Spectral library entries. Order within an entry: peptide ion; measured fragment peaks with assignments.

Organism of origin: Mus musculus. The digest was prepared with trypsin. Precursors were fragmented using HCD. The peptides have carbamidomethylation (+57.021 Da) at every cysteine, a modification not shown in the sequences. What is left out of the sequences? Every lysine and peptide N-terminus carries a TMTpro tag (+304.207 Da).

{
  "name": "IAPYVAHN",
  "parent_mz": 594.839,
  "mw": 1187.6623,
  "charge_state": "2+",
  "ions": {"136.076": [2, "immonium Y"], "136.087": 1, "138.066": 2, "156.077": 12, "166.061": 1, "181.108": [8, "internal AH-28"], "192.077": 4, "209.103": [24, "internal AH"], "227.114": 3, "230.171": 4, "233.129": [3, "internal PY-28"], "233.180": 1, "235.082": 2, "252.109": [12, "y2-18"], "253.093": [12, "y2-17"], "261.124": [3, "internal PY"], "270.120": [60, "y2"], "293.698": 9, "305.214": [5, "cleaved tag"], "306.120": 4, "308.173": [2, "internal VAH"], "323.147": [1, "y3-18"], "324.130": [4, "y3-17"], "332.161": [2, "internal APY"], "341.157": [19, "y3"], "360.192": [3, "internal PYV"], "375.230": 3, "390.304": [8, "a1"], "418.299": [34, "b1"], "424.764": 8, "431.229": [2, "internal APYV"], "440.226": [5, "y4"], "451.321": 5, "461.342": [2, "a2"], "489.336": [59, "b2"], "508.341": 2, "514.815": 5, "528.813": [10, "b7^2+"], "537.818": 11, "540.293": 1, "562.854": 3, "568.286": [2, "internal PYVAH"], "585.832": [6, "prec-18^2+"], "586.326": [8, "prec-17^2+"], "586.388": [4, "b3"], "683.316": [2, "y6-17"], "700.341": [9, "y6"], "721.457": [11, "a4"], "722.473": 2, "749.452": [72, "b4"], "771.379": [6, "y7"], "820.526": [11, "a5"], "848.521": [53, "b5"], "891.563": [4, "a6"], "919.558": [100, "b6"], "1010.511": 1, "1014.524": 1, "1016.529": 2, "1026.522": 2, "1027.529": 6, "1028.528": 9, "1031.538": 5, "1032.543": 6, "1033.550": 8}
}
Estimated probability: 99%

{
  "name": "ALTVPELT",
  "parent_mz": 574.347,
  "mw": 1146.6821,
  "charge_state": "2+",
  "ions": {"120.066": [3, "y1"], "136.076": 5, "199.108": [24, "internal PE-28"], "215.139": [9, "y2-18"], "227.103": [78, "internal PE"], "230.170": 1, "233.150": [12, "y2"], "243.134": [2, "internal EL"], "286.690": 2, "305.214": [1, "cleaved tag"], "312.192": 3, "326.171": [3, "internal VPE"], "336.225": 4, "340.187": [25, "internal PEL"], "344.182": [1, "y3-18"], "345.230": 1, "348.257": [2, "a1"], "358.197": 2, "376.252": [10, "b1"], "393.757": 1, "441.235": [7, "y4-18"], "459.245": [21, "y4"], "461.342": [1, "a2"], "489.336": [14, "b2"], "500.823": 1, "546.359": 4, "562.389": [2, "a3"], "565.344": [3, "prec-18^2+"], "572.373": [23, "b3-18"], "590.383": [55, "b3"], "617.431": 1, "643.447": 2, "645.426": 6, "661.458": [11, "a4"], "671.441": [36, "b4-18"], "688.448": 1, "689.412": 1, "689.451": [100, "b4"], "817.475": 1, "818.478": 3, "819.481": 3, "887.553": [4, "a6"], "915.547": [53, "b6"]}
}
Estimated probability: 99%

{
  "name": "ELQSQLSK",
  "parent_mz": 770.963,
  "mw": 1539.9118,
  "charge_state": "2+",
  "ions": {"141.102": 10, "145.061": 8, "154.097": 19, "169.097": 9, "182.092": 11, "230.114": 6, "230.170": 29, "232.177": 8, "233.180": 12, "238.119": 6, "256.129": 5, "305.213": [15, "cleaved tag"], "344.701": 6, "348.257": 8, "376.251": 54, "406.264": [5, "a1"], "420.243": 8, "434.258": [65, "b1"], "451.320": [85, "y1"], "471.188": 6, "519.348": [9, "a2"], "522.357": 6, "538.352": [11, "y2"], "547.342": [38, "b2"], "550.391": 12, "587.347": 25, "607.411": 52, "647.404": [8, "a3"], "651.437": [7, "y3"], "670.384": 12, "675.400": [46, "b3"], "678.448": 36, "688.396": 49, "753.485": 6, "761.958": [17, "prec-18^2+"], "762.430": [22, "b4"], "779.496": [24, "y4"], "809.502": 6, "810.505": 13, "845.469": 11, "856.487": 7, "863.481": 20, "866.526": [46, "y5"], "907.428": 9, "916.505": 8, "934.519": 31, "977.563": [11, "y6-17"], "991.537": 31, "994.585": [31, "y6"], "1020.505": 7, "1062.615": [8, "a7"], "1090.609": [51, "b7"], "1107.671": [29, "y7"], "1236.722": 13, "1308.751": 11, "1311.759": 18, "1359.734": 14, "1361.771": 7, "1362.767": 11, "1378.795": 58, "1379.790": 100, "1383.799": 47, "1384.802": 67, "1385.804": 99}
}
Estimated probability: 99%

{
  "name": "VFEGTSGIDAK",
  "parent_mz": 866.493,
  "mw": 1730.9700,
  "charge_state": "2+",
  "ions": {"120.081": [4, "immonium F"], "147.635": 2, "168.113": 4, "174.541": 2, "174.652": 4, "179.170": 3, "230.171": 19, "232.177": 7, "233.180": 10, "305.215": [22, "cleaved tag"], "376.289": [25, "a1"], "388.289": 4, "404.284": [74, "b1"], "451.321": [29, "y1"], "521.356": 3, "522.359": [74, "y2"], "551.353": [25, "b2"], "637.386": [33, "y3"], "652.402": [6, "a3"], "680.396": [38, "b3"], "737.418": [13, "b4"], "750.469": [8, "y4"], "768.894": 3, "807.492": [23, "y5"], "810.470": [5, "a5"], "820.458": [3, "b5-18"], "838.465": [19, "b5"], "844.481": 4, "848.485": 3, "857.490": [36, "prec-18^2+"], "894.525": [24, "y6"], "907.487": [5, "b6-18"], "925.498": [15, "b6"], "964.510": [4, "b7-18"], "982.519": [18, "b7"], "995.573": [11, "y7"], "1034.581": [3, "y8-18"], "1049.495": 2, "1050.496": 3, "1052.593": [44, "y8"], "1067.608": [7, "a8"], "1095.604": [26, "b8"], "1163.628": [5, "y9-18"], "1168.568": 3, "1181.636": [20, "y9"], "1192.622": [4, "b9-18"], "1210.630": [76, "b9"], "1281.670": [19, "b10"], "1299.680": 5, "1310.697": [5, "y10-18"], "1328.707": [63, "y10"], "1427.778": 12, "1499.813": 10, "1502.820": 13, "1552.839": 7, "1553.835": 12, "1556.842": 5, "1558.853": 6, "1569.858": 18, "1570.850": 67, "1571.848": 100, "1574.859": 39, "1576.866": 55, "1600.849": 3}
}
Estimated probability: 99%

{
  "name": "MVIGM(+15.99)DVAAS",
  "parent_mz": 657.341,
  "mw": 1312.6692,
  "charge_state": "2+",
  "ions": {"124.039": 4, "136.076": 16, "143.081": [8, "internal AA"], "159.076": [8, "y2-18"], "177.087": [5, "y2"], "187.108": 13, "188.038": 4, "205.064": [11, "internal GM(+15.99)"], "230.114": [8, "y3-18"], "230.171": 4, "256.093": 6, "263.070": [11, "internal M(+15.99)D"], "296.161": 3, "305.214": [6, "cleaved tag"], "320.091": [57, "internal GM(+15.99)D"], "353.218": 8, "369.714": 4, "378.720": 5, "391.164": 4, "419.257": 4, "420.241": 6, "426.736": 12, "433.176": [22, "internal IGM(+15.99)D"], "436.255": [21, "b1"], "437.167": 6, "451.321": 28, "452.250": 14, "475.243": 4, "481.241": 5, "484.249": 22, "487.787": 8, "504.248": 4, "510.779": 5, "519.785": 5, "525.276": 6, "532.243": 7, "532.343": 4, "535.323": [63, "b2"], "550.388": 11, "552.368": 23, "562.352": 4, "579.378": 7, "583.305": 15, "589.292": 4, "589.796": 5, "601.363": 4, "619.374": 10, "620.413": [4, "a3"], "648.408": [100, "b3"], "651.437": 18, "653.325": 4, "653.825": 5, "654.378": 5, "663.473": 4, "682.373": 33, "694.405": 10, "705.429": [51, "b4"], "764.520": 15, "788.468": [4, "b5-64"], "852.465": [18, "b5"], "903.494": [19, "b6-64"], "967.491": [91, "b6"], "1066.561": [10, "b7"], "1137.594": [4, "b8"]}
}
Estimated probability: 99%